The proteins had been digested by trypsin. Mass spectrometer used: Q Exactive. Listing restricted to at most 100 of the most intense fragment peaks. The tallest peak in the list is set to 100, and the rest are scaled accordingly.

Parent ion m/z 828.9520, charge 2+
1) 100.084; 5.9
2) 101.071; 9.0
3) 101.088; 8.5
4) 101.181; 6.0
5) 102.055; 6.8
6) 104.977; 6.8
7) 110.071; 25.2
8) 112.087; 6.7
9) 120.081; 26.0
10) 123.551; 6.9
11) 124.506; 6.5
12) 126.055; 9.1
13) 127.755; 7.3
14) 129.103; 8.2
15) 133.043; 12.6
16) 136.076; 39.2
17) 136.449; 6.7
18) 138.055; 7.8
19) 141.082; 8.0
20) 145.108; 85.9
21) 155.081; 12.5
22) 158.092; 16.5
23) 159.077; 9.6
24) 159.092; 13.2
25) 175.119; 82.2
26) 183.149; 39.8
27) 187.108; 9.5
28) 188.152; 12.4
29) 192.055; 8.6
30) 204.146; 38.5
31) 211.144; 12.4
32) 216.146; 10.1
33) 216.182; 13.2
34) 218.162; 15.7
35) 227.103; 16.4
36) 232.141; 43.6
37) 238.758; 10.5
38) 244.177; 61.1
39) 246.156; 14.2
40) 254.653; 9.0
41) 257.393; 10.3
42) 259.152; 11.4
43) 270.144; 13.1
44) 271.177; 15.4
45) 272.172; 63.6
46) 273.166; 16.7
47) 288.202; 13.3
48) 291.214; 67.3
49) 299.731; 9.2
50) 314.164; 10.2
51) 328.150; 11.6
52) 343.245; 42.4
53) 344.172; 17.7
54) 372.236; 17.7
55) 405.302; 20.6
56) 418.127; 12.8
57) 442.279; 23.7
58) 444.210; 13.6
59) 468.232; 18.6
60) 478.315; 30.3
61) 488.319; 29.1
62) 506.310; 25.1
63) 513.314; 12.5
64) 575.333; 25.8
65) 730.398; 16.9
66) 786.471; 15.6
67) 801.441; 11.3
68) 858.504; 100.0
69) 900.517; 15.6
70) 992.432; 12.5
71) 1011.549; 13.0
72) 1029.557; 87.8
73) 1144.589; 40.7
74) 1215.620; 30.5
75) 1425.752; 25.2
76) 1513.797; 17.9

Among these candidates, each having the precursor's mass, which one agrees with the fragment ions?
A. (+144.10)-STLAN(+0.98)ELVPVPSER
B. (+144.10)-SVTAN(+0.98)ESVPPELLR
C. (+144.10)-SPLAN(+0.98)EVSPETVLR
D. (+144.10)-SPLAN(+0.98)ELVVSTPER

C: (+144.10)-SPLAN(+0.98)EVSPETVLR.

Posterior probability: 99%
Interpreted peaks:
imm. E 102.055
imm. R-NH3 112.087
cleaved tag 145.108
y1-NH3 158.092
y1 175.119
a1 204.146
b1 232.141
y2-NH3 271.177
y2 288.202
int PET 328.150
b3 442.279
y4 488.319
b4 513.314
y7 801.441
y8 900.517
y9-H2O 1011.549
y9 1029.557
y10 1144.589
y11 1215.620
y13 1425.752